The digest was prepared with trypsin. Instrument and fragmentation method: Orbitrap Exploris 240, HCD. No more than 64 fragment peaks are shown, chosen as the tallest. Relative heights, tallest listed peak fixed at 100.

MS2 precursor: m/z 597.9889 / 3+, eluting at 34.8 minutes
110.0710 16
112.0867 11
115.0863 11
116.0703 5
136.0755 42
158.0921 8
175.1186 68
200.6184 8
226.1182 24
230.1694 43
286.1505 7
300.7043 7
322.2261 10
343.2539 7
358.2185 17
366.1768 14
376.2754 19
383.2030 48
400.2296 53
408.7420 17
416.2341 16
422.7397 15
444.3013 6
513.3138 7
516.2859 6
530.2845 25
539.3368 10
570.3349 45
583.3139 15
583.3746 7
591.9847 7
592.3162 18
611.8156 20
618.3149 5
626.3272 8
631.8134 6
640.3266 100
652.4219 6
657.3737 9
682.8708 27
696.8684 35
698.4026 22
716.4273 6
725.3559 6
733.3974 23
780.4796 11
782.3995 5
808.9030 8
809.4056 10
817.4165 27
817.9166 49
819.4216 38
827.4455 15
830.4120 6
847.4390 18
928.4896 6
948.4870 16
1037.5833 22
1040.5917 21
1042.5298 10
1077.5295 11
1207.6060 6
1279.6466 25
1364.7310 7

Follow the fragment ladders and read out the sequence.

For the precursor at m/z 597.9889 in charge state 3+, the neutral mass is 1790.945 Da.

The y series goes from the C-terminus, and its starting value is water plus a proton (19.018):
y1 175.1186: +156.1008 = R
y3 400.2296: +225.1110 = possibly P + Q
y4 513.3138: +113.0842 = L/I
y5 570.3349: +57.0211 = G
y6 733.3974: +163.0625 = Y
y7 847.4390: +114.0416 = N
y8 948.4870: +101.0480 = T
y9 1077.5295: +129.0425 = E
Taking the last y ion from MH+ leaves 714.42 = residues not identified by this step

b ions in order from the N-terminus, measured from a proton (1.007):
b1 343.2539: +342.2466 = L/I with the terminal +229.16
b2 444.3013: +101.0474 = T
b(n) 1279.6466: +835.3453 = residues not identified by this step

Across the two ladders, b 444.3013 to the complement of y 1077.5295: 271.13 = possibly D + R

Reading, N- to C-terminus: [+229.1629]-LT[gap 271.13]ETNYGL[gap 225.1110]R (unresolved stretches are given as masses). Any L could be I.

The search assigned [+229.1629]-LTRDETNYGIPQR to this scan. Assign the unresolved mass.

271.13 Da is RD, whose residues add up to 271.128.
225.1110 Da is PQ, whose residues add up to 225.111.
The peptide's calculated mass is 1790.948 Da.

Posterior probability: 99%
Assignments: {"b9^2+": 640.3266, "y1": 175.1186, "y3": 400.2296, "y3-17": 383.2030, "y5": 570.3349, "intact tag": 230.1694, "immonium Y": 136.0755, "b10^2+": 696.8684, "b7^2+": 530.2845, "b9": 1279.6466, "int(PQ)": 226.1182, "y6": 733.3974, "b4-17": 698.4026, "b8^2+": 611.8156, "p-17^3+": 592.3162, "y7": 847.4390, "b4^2+": 358.2185, "y8": 948.4870, "b5^2+": 422.7397, "b5-17": 827.4455, "y9": 1077.5295, "immonium R-17": 112.0867, "b7-17": 1042.5298, "y1-17": 158.0921, "y3^2+": 200.6184, "p-18^3+": 591.9847, "b3-17": 583.3746, "y2-17": 286.1505, "y4": 513.3138, "b1": 343.2539, "b3^2+": 300.7043, "b6-17": 928.4896, "b9-17^2+": 631.8134, "b2": 444.3013, "y12^2+": 725.3559, "y7-17": 830.4120}